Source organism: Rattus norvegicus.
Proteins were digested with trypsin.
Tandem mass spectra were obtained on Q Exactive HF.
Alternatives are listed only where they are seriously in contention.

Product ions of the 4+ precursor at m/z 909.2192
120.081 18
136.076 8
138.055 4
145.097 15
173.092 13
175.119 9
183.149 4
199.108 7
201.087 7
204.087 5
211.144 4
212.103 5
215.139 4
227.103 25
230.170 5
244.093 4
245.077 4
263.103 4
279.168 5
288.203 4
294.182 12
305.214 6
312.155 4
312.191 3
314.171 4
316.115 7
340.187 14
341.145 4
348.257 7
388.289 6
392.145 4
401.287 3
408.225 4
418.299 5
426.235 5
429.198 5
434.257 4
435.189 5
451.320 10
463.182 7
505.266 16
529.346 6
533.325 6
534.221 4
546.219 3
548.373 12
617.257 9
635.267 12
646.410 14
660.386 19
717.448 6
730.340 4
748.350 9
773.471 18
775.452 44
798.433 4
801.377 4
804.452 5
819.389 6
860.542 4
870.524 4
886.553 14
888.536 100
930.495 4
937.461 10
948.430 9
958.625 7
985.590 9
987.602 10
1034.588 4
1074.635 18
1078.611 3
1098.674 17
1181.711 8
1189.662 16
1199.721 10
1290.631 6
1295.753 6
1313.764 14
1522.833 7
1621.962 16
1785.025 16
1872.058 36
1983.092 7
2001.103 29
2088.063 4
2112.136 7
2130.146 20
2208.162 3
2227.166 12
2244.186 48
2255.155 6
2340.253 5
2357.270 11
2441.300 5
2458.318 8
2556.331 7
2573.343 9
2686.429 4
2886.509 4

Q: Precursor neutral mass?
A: The neutral mass is 3632.848 Da, from (m/z − 1.00728) × 4.

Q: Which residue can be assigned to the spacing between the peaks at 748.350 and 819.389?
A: Spacing 71.039 -> alanine (A), residue mass 71.037.

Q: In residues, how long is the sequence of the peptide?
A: Residues: 29.

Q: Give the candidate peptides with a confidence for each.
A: TAFDEAIAELDTLNEESYK[TMTpro]DSTLIMQLLR (prob. 0.99)

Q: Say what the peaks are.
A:
ion	m/z
imm(F)	120.081
imm(Y)	136.076
a2	145.097
b2	173.092
y1	175.119
internal-EA	201.087
internal-TL	215.139
internal-NE	244.093
internal-DE	245.077
internal-FD	263.103
y2	288.203
intact tag	305.214
internal-EAI	314.171
internal-DEA	316.115
internal-FDE	392.145
y3	401.287
internal-DEAI	429.198
b4	435.189
internal-AFDE	463.182
y4	529.346
b5-H2O	546.219
b6-H2O	617.257
b6	635.267
y5	660.386
b7-H2O	730.340
b7	748.350
y6	773.471
internal-SYK[TMTpro]D	798.433
b8-H2O	801.377
b8	819.389
y7	886.553
b9	948.430
y8	987.602
y9	1074.635
y10	1189.662
y11	1621.962
y12	1785.025
y13	1872.058
y14-H2O	1983.092
y14	2001.103
y15-H2O	2112.136
y15	2130.146
y16-NH3	2227.166
y16	2244.186
y17-NH3	2340.253
y17	2357.270
y18-NH3	2441.300
y18	2458.318
y19-NH3	2556.331
y19	2573.343
y20	2686.429
y22	2886.509

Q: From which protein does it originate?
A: 14-3-3 protein beta/alpha (Ywhab, P35213), residues 196 to 224.

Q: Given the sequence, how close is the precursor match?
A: m/z (calc) = 909.2187; error = +0.6 ppm.

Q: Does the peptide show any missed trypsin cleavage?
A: Missed sites: 1, after K19.